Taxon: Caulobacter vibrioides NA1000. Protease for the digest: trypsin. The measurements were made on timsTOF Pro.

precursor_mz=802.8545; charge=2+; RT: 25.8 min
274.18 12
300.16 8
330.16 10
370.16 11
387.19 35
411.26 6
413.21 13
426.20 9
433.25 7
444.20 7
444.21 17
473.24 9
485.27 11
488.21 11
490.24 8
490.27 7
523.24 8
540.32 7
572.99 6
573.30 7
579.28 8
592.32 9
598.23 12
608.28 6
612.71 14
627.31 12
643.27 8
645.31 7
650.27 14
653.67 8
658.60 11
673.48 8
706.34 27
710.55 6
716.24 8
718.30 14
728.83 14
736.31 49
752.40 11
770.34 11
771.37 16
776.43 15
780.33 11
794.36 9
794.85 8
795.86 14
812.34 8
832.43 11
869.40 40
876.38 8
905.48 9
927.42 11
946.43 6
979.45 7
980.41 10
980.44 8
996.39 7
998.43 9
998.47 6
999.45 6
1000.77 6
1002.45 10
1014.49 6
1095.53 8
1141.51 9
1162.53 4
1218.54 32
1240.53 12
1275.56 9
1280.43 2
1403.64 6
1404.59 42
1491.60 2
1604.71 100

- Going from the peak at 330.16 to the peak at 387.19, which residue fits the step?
  They sit 57.03 apart, and that matches glycine (G) (residue mass 57.02).

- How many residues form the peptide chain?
  Peptide length = 14 residues.

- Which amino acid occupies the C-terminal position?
  The residue is arginine (R).

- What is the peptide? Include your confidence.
    SLEGGYEYDTDTVR 0.99

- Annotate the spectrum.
  274.18 (y(2)); 300.16 (int. LEG); 330.16 (b(3)); 387.19 (b(4)); 426.20 (b(5)-H2O); 444.21 (b(5)); 473.24 (y(4)-NH3); 490.27 (y(4)); 573.30 (y(5)-H2O); 706.34 (y(6)); 718.30 (b(7)-H2O); 736.31 (b(7)); 869.40 (y(7)); 980.44 (y(8)-H2O); 996.39 (b(9)-H2O); 998.43 (y(8)); 1218.54 (y(10)); 1275.56 (y(11)); 1404.59 (y(12)); 1604.71 (prec)

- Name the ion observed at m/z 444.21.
  m/z 444.21 is identified as b(5), representing the first 5 residues (SLEGG), charge 1+.

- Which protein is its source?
  Protease II PtrB (ptrB, A0A0H3C724), residues 408 to 421.

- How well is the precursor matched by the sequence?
  m/z calculated: 802.8574. Resulting error: -3.6 ppm.

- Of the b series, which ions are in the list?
  b3, b4, b5 and b7.